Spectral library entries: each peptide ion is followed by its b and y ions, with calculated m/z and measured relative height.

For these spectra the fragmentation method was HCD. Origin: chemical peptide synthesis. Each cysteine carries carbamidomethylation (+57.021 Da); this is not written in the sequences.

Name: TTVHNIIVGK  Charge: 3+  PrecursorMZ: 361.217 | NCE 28
m/z 147.113, intensità 38 y1
m/z 152.105, intensità 1 y3²⁺
m/z 203.103, intensità 14 b2
m/z 204.134, intensità 99 y2
m/z 208.647, intensità 2 y4²⁺
m/z 277.140, intensità 4 b5²⁺
m/z 302.171, intensità 3 b3
m/z 303.203, intensità 76 y3
m/z 333.682, intensità 1 b6²⁺
m/z 390.740, intensità 100 y7²⁺
m/z 416.287, intensità 31 y4
m/z 439.230, intensità 8 b4
m/z 440.274, intensità 27 y8²⁺
m/z 490.798, intensità 16 y9²⁺
m/z 529.371, intensità 11 y5
m/z 553.273, intensità 23 b5
m/z 643.414, intensità 40 y6
m/z 666.357, intensità 17 b6
m/z 780.473, intensità 24 y7

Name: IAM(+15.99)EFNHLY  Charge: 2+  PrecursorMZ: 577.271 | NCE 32
m/z 182.081, intensità 28 y1
m/z 185.128, intensità 95 b2
m/z 295.165, intensità 22 y2
m/z 332.164, intensità 24 b3
m/z 430.192, intensità 24 b7²⁺
m/z 432.224, intensità 49 y3
m/z 461.206, intensità 5 b4
m/z 485.210, intensità 21 y7²⁺
m/z 520.729, intensità 13 y8²⁺
m/z 546.267, intensità 30 y4
m/z 693.336, intensità 43 y5
m/z 722.318, intensità 10 b6
m/z 822.378, intensità 91 y6
m/z 859.377, intensità 53 b7
m/z 969.413, intensità 82 y7
m/z 1040.451, intensità 100 y8

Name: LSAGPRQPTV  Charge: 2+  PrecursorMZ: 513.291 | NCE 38
m/z 118.086, intensità 12 y1
m/z 201.123, intensità 48 b2
m/z 219.134, intensità 14 y2
m/z 272.160, intensità 1 b3
m/z 316.187, intensità 22 y3
m/z 329.182, intensità 3 b4
m/z 349.203, intensità 3 y6²⁺
m/z 355.701, intensità 4 b7²⁺
m/z 377.714, intensità 2 y7²⁺
m/z 404.227, intensità 4 b8²⁺
m/z 426.235, intensità 7 b5
m/z 444.245, intensità 3 y4
m/z 582.336, intensità 23 b6
m/z 600.346, intensità 7 y5
m/z 697.399, intensità 54 y6
m/z 710.394, intensità 34 b7
m/z 754.421, intensità 76 y7
m/z 807.447, intensità 8 b8
m/z 825.458, intensità 100 y8
m/z 908.495, intensità 6 b9
m/z 912.490, intensità 92 y9

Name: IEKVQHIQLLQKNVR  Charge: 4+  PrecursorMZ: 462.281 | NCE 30
m/z 175.119, intensità 10 y1
m/z 243.134, intensità 24 b2
m/z 258.666, intensità 4 y4²⁺
m/z 274.187, intensità 8 y2
m/z 322.696, intensità 4 y5²⁺
m/z 368.211, intensità 8 b6²⁺
m/z 379.238, intensità 6 y6²⁺
m/z 388.230, intensità 37 y3
m/z 416.923, intensità 7 y10³⁺
m/z 435.780, intensità 8 y7²⁺
m/z 459.609, intensità 3 y11³⁺
m/z 486.965, intensità 3 b12³⁺
m/z 488.782, intensità 19 b8²⁺
m/z 492.632, intensità 14 y12³⁺
m/z 499.809, intensità 14 y8²⁺
m/z 516.325, intensità 41 y4
m/z 535.330, intensità 100 y13³⁺
m/z 545.324, intensità 23 b9²⁺
m/z 556.351, intensità 30 y9²⁺
m/z 578.344, intensità 72 y14³⁺
m/z 601.866, intensità 6 b10²⁺
m/z 624.880, intensità 40 y10²⁺
m/z 644.384, intensità 42 y5
m/z 688.910, intensità 23 y11²⁺
m/z 729.943, intensità 4 b12²⁺
m/z 735.415, intensità 6 b6
m/z 738.444, intensità 33 y12²⁺
m/z 757.468, intensità 17 y6
m/z 848.499, intensità 3 b7
m/z 870.552, intensità 12 y7
m/z 976.557, intensità 3 b8
m/z 998.611, intensità 10 y8
m/z 1111.695, intensità 2 y9

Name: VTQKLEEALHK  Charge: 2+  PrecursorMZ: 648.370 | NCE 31
m/z 147.113, intensità 52 y1
m/z 201.123, intensità 30 b2
m/z 284.172, intensità 59 y2
m/z 329.182, intensità 4 b3
m/z 397.256, intensità 11 y3
m/z 468.293, intensità 19 y4
m/z 484.282, intensità 11 y8²⁺
m/z 548.311, intensità 22 y9²⁺
m/z 570.361, intensità 26 b5
m/z 575.317, intensità 26 b10²⁺
m/z 597.336, intensità 22 y5
m/z 598.835, intensità 70 y10²⁺
m/z 726.378, intensità 48 y6
m/z 839.462, intensità 100 y7
m/z 899.483, intensità 7 b8
m/z 967.557, intensità 56 y8
m/z 1012.567, intensità 26 b9
m/z 1095.616, intensità 26 y9

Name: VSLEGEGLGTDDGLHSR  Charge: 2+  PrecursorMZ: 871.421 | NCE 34
m/z 175.119, intensità 16 y1
m/z 187.108, intensità 21 b2
m/z 262.151, intensità 25 y2
m/z 300.192, intensità 6 b3
m/z 399.210, intensità 25 y3
m/z 479.223, intensità 7 y9²⁺
m/z 569.315, intensità 87 y5
m/z 684.342, intensità 48 y6
m/z 799.369, intensità 25 y7
m/z 900.417, intensità 20 y8
m/z 957.438, intensità 100 y9
m/z 1070.522, intensità 22 y10
m/z 1127.544, intensità 83 y11
m/z 1256.587, intensità 15 y12
m/z 1313.608, intensità 59 y13
m/z 1442.651, intensità 17 y14

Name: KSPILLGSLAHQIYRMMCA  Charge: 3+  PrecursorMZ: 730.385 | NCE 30
m/z 157.097, intensità 2 b3²⁺
m/z 216.134, intensità 24 b2
m/z 250.086, intensità 15 y2
m/z 270.181, intensità 1 b5²⁺
m/z 426.271, intensità 2 b4
m/z 539.355, intensità 4 b5
m/z 559.340, intensità 9 b11²⁺
m/z 605.270, intensità 18 y9²⁺
m/z 623.369, intensità 14 b12²⁺
m/z 640.788, intensità 5 y10²⁺
m/z 652.439, intensità 4 b6
m/z 668.268, intensità 8 y5
m/z 679.911, intensità 7 b13²⁺
m/z 697.331, intensità 2 y11²⁺
m/z 740.846, intensità 3 y12²⁺
m/z 769.357, intensità 43 y13²⁺
m/z 825.899, intensità 48 y14²⁺
m/z 831.331, intensità 20 y6
m/z 839.494, intensità 3 b15²⁺
m/z 882.441, intensità 64 y15²⁺
m/z 938.983, intensità 15 y16²⁺
m/z 944.415, intensità 23 y7
m/z 970.534, intensità 7 b17²⁺
m/z 980.614, intensità 10 b10
m/z 987.510, intensità 100 y17²⁺
m/z 1031.026, intensità 47 y18²⁺
m/z 1072.474, intensità 25 y8
m/z 1117.673, intensità 3 b11
m/z 1209.533, intensità 13 y9
m/z 1280.570, intensità 5 y10

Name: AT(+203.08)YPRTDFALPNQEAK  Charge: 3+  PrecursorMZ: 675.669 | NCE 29
m/z 147.113, intensità 9 y1
m/z 218.150, intensità 17 y2
m/z 343.677, intensità 14 y6²⁺
m/z 347.193, intensità 3 y3
m/z 400.219, intensità 2 y7²⁺
m/z 475.251, intensità 3 y4
m/z 589.294, intensità 3 y5
m/z 686.347, intensità 100 y6
m/z 743.886, intensità 13 y13²⁺
m/z 799.431, intensità 12 y7
m/z 825.418, intensità 17 y14²⁺
m/z 870.468, intensità 7 y8
m/z 1017.536, intensità 7 y9
m/z 1226.569, intensità 2 b9

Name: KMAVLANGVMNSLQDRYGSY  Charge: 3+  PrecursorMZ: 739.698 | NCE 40
m/z 182.081, intensità 100 y1
m/z 269.113, intensità 20 y2
m/z 331.180, intensità 8 b3
m/z 393.221, intensità 10 b8²⁺
m/z 430.248, intensità 18 b4
m/z 543.332, intensità 20 b5
m/z 614.369, intensità 18 b6
m/z 645.299, intensità 30 y5
m/z 760.326, intensità 31 y6
m/z 785.434, intensità 25 b8
m/z 884.502, intensità 18 b9
m/z 888.385, intensità 51 y7
m/z 1001.469, intensità 20 y8
m/z 1088.501, intensità 16 y9
m/z 1202.544, intensità 11 y10

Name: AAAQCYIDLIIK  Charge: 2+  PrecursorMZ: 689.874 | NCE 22
m/z 143.081, intensità 24 b2
m/z 147.113, intensità 20 y1
m/z 214.119, intensità 26 b3
m/z 260.197, intensità 32 y2
m/z 342.177, intensità 36 b4
m/z 373.281, intensità 17 y3
m/z 486.365, intensità 14 y4
m/z 502.208, intensità 21 b5
m/z 519.289, intensità 6 y8²⁺
m/z 583.318, intensità 65 y9²⁺
m/z 601.392, intensità 28 y5
m/z 618.836, intensità 100 y10²⁺
m/z 654.355, intensità 15 y11²⁺
m/z 665.271, intensità 9 b6
m/z 714.476, intensità 27 y6
m/z 778.355, intensità 10 b7
m/z 877.539, intensità 43 y7
m/z 893.382, intensità 6 b8
m/z 1006.466, intensità 8 b9
m/z 1037.570, intensità 81 y8
m/z 1119.550, intensità 12 b10
m/z 1165.629, intensità 16 y9
m/z 1232.634, intensità 6 b11
m/z 1236.666, intensità 9 y10

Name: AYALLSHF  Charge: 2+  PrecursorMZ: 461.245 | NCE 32
m/z 166.086, intensità 2 y1
m/z 235.108, intensità 100 b2
m/z 252.134, intensità 20 y4²⁺
m/z 303.145, intensità 100 y2
m/z 306.145, intensità 30 b3
m/z 390.177, intensità 71 y3
m/z 419.229, intensità 2 b4
m/z 503.261, intensità 43 y4
m/z 616.345, intensità 39 y5
m/z 687.382, intensità 75 y6
m/z 850.446, intensità 3 y7

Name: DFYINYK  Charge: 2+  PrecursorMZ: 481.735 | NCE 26
m/z 147.113, intensità 3 y1
m/z 263.103, intensità 23 b2
m/z 310.176, intensità 8 y2
m/z 350.687, intensità 4 y5²⁺
m/z 424.219, intensità 21 y3
m/z 426.166, intensità 5 b3
m/z 537.303, intensità 36 y4
m/z 700.366, intensità 100 y5
m/z 847.435, intensità 1 y6

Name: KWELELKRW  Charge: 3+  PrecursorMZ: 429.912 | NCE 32
m/z 205.097, intensità 5 y1
m/z 245.150, intensità 4 y3²⁺
m/z 301.692, intensità 52 y4²⁺
m/z 315.182, intensità 6 b2
m/z 361.198, intensità 44 y2
m/z 366.214, intensità 4 y5²⁺
m/z 422.756, intensità 23 y6²⁺
m/z 444.224, intensità 17 b3
m/z 487.277, intensità 27 y7²⁺
m/z 489.293, intensità 100 y3
m/z 557.308, intensità 16 b4
m/z 580.317, intensità 51 y8²⁺
m/z 602.377, intensità 77 y4
m/z 686.351, intensità 7 b5
m/z 731.420, intensità 55 y5
m/z 844.504, intensità 70 y6
m/z 973.547, intensità 36 y7

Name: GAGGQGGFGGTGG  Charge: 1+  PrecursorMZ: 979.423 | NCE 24
m/z 186.087, intensità 2 b3
m/z 234.108, intensità 3 y3
m/z 243.109, intensità 6 b4
m/z 291.130, intensità 3 y4
m/z 348.151, intensità 8 y5
m/z 371.167, intensità 8 b5
m/z 428.189, intensità 8 b6
m/z 485.210, intensità 15 b7
m/z 495.220, intensità 32 y6
m/z 552.241, intensità 38 y7
m/z 609.263, intensità 100 y8
m/z 632.279, intensità 64 b8
m/z 689.300, intensità 30 b9
m/z 737.321, intensità 18 y9
m/z 746.322, intensità 30 b10
m/z 794.343, intensità 25 y10
m/z 847.369, intensità 56 b11
m/z 851.364, intensità 67 y11
m/z 904.391, intensità 22 b12
m/z 922.401, intensità 5 y12